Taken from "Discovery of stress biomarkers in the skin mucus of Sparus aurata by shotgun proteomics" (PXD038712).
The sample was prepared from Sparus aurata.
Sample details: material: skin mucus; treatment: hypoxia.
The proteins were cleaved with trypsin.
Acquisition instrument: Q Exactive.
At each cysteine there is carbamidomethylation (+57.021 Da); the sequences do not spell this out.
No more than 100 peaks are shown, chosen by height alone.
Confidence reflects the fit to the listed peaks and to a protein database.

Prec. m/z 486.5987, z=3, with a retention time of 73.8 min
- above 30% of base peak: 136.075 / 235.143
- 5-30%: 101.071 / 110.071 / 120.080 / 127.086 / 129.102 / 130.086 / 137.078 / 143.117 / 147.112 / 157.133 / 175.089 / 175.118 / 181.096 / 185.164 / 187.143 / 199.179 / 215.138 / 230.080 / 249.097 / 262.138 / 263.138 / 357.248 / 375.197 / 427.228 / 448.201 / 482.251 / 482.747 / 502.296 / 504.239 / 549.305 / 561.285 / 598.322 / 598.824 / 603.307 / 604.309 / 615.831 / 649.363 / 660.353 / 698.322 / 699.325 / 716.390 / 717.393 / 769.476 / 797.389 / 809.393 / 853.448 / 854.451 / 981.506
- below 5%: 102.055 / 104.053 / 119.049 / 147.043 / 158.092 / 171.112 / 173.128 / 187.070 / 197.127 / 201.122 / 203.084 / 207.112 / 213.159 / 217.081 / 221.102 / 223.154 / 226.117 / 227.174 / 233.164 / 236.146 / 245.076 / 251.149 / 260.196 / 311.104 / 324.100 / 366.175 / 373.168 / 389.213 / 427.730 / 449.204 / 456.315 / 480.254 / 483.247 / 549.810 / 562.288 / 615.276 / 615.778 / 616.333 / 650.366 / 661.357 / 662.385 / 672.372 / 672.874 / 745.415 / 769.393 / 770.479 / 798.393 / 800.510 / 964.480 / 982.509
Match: YVTLQHIVEAER (very high, 99%)
Molecular formula: C65H104N18O20 | From protein: Glycolipid transfer protein b (LOC115592749, A0A671XTK3) | Residues: 67-78 | Species: Sparus aurata | Neutral mass: 1456.774 Da | Residues the ladder does not order: Y1-V2, T3-L4, A10-E11
Fragment assignments: y1 at 175.118; y3 at 375.197; y4 at 504.239; y5 at 603.307; y6 at 716.390; y7 at 853.448; y7^2 at 427.228; y8 at 981.506; y10^2 at 598.322; b2 at 263.138; y1-NH3 at 158.092; y8-NH3 at 964.480; y8-H2O^2 at 482.251; y8-NH3^2 at 482.747; a2 at 235.143; int TLQH at 480.254; imm. Q at 101.071; imm. E at 102.055; imm. H at 110.071; imm. Y at 136.075; imm. Y M+1 at 137.078; a2 M+1 at 236.146; y7^2 M+1 at 427.730; y8-NH3^2 M+1 at 483.247; y10^2 M+1 at 598.824; y5 M+1 at 604.309; y6 M+1 at 717.393; y7 M+1 at 854.451; y8 M+1 at 982.509